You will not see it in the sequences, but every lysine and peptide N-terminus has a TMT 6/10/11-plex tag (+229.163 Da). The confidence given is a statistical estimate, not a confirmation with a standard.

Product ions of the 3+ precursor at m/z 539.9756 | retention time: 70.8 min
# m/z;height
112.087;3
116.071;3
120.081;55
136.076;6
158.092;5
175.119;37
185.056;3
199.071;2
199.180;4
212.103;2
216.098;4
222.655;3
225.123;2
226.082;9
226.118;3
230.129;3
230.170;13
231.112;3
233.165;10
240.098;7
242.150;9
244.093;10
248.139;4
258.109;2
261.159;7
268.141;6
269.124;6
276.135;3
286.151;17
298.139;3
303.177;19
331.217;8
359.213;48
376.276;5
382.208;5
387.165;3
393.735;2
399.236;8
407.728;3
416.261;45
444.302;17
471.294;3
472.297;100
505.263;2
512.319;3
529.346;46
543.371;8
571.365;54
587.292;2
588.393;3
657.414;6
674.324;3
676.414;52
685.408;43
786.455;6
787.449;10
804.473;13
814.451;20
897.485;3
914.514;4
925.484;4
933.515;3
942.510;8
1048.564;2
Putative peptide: EIVNEQFLLQR (prob. 0.99)
Precursor error: -2.4 ppm | Bonds covered: 10 of 10 | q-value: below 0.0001
Interpreted peaks: 175.12 -> y_1; 303.18 -> y_2; 416.26 -> y_3; 529.35 -> y_4; 676.41 -> y_5; 804.47 -> y_6; 933.52 -> y_7; 359.21 -> b_1; 472.30 -> b_2; 571.37 -> b_3; 685.41 -> b_4; 814.45 -> b_5; 942.51 -> b_6; 158.09 -> y_1-NH3; 286.15 -> y_2-NH3; 399.24 -> y_3-NH3; 512.32 -> y_4-NH3; 787.45 -> y_6-NH3; 925.48 -> b_6-NH3; 331.22 -> a_1; 444.30 -> a_2; 543.37 -> a_3; 657.41 -> a_4; 786.46 -> a_5; 914.51 -> a_6; 216.10 -> internal NE-CO; 226.08 -> internal NE-H2O; 233.17 -> internal FL-CO; 240.10 -> internal EQ-H2O; 242.15 -> internal LQ; 244.09 -> internal NE; 248.14 -> internal QF-CO; 258.11 -> internal EQ; 261.16 -> internal FL; 276.14 -> internal QF; 112.09 -> immonium R-NH3; 120.08 -> immonium F; 230.17 -> whole tag

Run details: The origin of the sample is Equus caballus. The study asks which molecular changes drive myofibrillar myopathy (MFM) in Warmblood horses. Gluteus medius biopsies from 5 MFM and 4 control Warmblood horses were profiled by TMT10 quantitative proteomics alongside a separate mRNA-seq dataset. Snap-frozen gluteal muscle in RIPA buffer; FASP trypsin digest; C18 desalting; TMT10 labelling, pooled; OFFGEL fractionation into 12 fractions; EASY-nLC 1200 C18 nano-LC; Q Exactive HF-X, top 20 HCD. Proteins were proteolysed with trypsin.